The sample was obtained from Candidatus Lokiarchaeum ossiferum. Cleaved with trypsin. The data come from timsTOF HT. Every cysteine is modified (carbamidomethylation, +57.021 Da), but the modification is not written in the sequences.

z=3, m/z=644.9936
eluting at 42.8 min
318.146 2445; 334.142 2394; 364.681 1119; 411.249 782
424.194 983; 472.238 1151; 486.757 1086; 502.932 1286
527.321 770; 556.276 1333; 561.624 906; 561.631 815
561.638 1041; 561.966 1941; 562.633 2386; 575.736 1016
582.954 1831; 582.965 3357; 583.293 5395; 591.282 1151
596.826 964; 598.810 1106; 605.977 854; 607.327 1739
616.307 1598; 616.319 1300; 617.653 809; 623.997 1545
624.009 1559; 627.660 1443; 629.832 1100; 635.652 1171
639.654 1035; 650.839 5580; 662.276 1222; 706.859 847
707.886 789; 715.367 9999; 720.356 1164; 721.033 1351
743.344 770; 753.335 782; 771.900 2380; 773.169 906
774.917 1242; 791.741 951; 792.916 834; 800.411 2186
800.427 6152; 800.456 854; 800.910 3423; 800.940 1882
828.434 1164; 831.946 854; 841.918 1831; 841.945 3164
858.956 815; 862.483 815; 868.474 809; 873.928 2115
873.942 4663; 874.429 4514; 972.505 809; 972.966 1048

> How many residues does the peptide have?
A total of 17 residues.

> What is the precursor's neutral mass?
That works out to 1931.959 Da: (m/z − 1.00728) × 3.

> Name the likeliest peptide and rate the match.
SVM(ox)GLESQIGDCIVRPR
P(correct): 99%
Could also be: none

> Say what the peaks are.
mz,ion
318.146,int M(ox)GL
334.142,b3+
411.249,y3-NH3+
486.757,y8++
598.810,y10-NH3++
607.327,y10++
650.839,y11++
706.859,y12-NH3++
715.367,y12++
771.900,y13++
800.411,y14++
800.456,y6+
800.910,y14++ iso1
873.942,y15++
972.505,y8+

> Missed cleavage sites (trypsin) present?
No, none.